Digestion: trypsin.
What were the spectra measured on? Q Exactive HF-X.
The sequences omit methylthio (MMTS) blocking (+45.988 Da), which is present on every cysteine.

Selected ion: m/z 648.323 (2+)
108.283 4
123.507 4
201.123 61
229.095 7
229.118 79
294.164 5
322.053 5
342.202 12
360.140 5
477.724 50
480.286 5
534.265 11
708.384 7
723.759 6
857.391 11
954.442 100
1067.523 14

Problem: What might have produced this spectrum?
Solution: DILPCLDGYLK
Probability: 0.99

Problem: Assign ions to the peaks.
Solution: y8 (954.442) | b2 (229.118) | a2 (201.123) | y8^2 (477.724) | y9 (1067.523) | b3 (342.202) | y9^2 (534.265) | y7 (857.391) | y6 (708.384) | y4 (480.286) | int(LPC) (360.140)